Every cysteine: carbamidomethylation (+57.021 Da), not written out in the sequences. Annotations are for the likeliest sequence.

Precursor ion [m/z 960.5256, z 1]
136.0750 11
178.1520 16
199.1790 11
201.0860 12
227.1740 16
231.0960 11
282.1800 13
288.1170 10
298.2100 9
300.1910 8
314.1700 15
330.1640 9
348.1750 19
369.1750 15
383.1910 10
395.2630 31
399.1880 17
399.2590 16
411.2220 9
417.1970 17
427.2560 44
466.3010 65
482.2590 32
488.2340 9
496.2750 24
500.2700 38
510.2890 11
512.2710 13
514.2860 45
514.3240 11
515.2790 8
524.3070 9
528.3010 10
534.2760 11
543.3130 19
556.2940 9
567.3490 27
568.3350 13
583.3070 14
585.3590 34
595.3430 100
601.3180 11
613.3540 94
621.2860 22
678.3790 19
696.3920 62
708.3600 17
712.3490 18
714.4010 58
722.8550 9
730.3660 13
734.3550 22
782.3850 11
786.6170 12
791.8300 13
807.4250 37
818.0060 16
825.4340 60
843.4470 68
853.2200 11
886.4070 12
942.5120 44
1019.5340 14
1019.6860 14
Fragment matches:
ion	m/z
b6-H2O	595.3430
b6	613.3540
b8	843.4470
b7-H2O	696.3920
b8-H2O	825.4340
b7	714.4010
b5	514.2860
b4	427.2560
precursor-H2O	942.5120
a6	585.3590
b5-H2O	496.2750
y7	734.3550
y3	348.1750
ESVT internal	417.1970
a4	399.2590
b2	227.1740
LAE internal	314.1700
AE internal	201.0860
y5	534.2760
a2	199.1790
TE internal	231.0960
AES internal	288.1170
y3-H2O	330.1640
b3	298.2100
Proposed sequence: LLAESVTEV
Assignment confidence: secure, 99%
Modifications: none; Molecular formula: C42H73N9O16; Bond coverage: 7 of 8; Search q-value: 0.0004; Protein: Cytoplasmic dynein 1 heavy chain 1 (DYNC1H1, Q14204); Precursor neutral mass: 959.518 Da; Residues whose order the peaks leave open: none

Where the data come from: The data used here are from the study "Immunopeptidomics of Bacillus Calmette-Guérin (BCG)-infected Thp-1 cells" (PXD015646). The sample: organism: Homo sapiens infected with Mycobacterium bovis BCG; strain: THP-1; material: macrophage-like cells (PMA-differentiated); treatment: infection with BCG-GFP; extract: HLA class I-bound peptides (W6/32 immunoprecipitation); fraction: pooled odd HPLC fractions. No digest: the peptides were measured without adding a protease. Measurements were performed with Orbitrap Fusion Lumos as the instrument.